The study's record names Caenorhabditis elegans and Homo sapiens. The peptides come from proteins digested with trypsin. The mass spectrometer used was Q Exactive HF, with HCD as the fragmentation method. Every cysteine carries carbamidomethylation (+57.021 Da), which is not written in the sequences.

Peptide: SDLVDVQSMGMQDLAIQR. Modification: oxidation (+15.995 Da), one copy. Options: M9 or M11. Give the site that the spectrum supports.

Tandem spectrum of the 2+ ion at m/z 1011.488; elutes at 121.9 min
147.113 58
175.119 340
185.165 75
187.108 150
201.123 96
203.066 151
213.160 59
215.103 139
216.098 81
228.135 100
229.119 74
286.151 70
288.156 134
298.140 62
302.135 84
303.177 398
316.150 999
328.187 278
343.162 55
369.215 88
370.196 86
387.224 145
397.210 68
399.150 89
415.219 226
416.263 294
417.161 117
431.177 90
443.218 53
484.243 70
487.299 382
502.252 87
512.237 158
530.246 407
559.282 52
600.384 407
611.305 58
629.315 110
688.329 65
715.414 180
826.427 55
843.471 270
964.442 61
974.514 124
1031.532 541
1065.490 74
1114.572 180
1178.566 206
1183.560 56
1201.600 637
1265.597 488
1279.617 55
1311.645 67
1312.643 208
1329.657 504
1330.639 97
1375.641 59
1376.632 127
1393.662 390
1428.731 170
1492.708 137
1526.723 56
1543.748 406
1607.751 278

It is M9, and not M11, that fits y8 at 974.514 and y9 at 1031.532. The modified residue is M9: SDLVDVQSM(ox)GMQDLAIQR.

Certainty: 99%
Marked peaks:
  175.119 y1 +R
  303.177 y2 +Q
  416.263 y3 +I
  487.299 y4 +A
  600.384 y5 +L
  715.414 y6 +D
  843.471 y7 +Q
  974.514 y8 +M
  1031.532 y9 +G
  1178.566 y10 +M(ox)
  1265.597 y11 +S
  1393.662 y12 +Q
  1607.751 y14 +DV
  203.066 b2 +SD
  316.150 b3 +L
  415.219 b4 +V
  530.246 b5 +D
  629.315 b6 +V
  286.151 y2-NH3
  1114.572 y10-CH4SO
  1201.600 y11-CH4SO
  1329.657 y12-CH4SO
  1375.641 y12-H2O
  1376.632 y12-NH3
  688.329 y12-H2O++
  1428.731 y13-CH4SO
  1543.748 y14-CH4SO
  298.140 b3-H2O
  397.210 b4-H2O
  512.237 b5-H2O
  611.305 b6-H2O
  288.156 a3
  387.224 a4
  502.252 a5
  185.165 internal LV-CO
  187.108 internal VD-CO
  201.123 internal DL-CO
  213.160 internal LV
  215.103 internal VD
  216.098 internal QS
  228.135 internal VQ
  229.119 internal DL
  328.187 internal DLV
  343.162 internal DVQ
  443.218 internal DLVD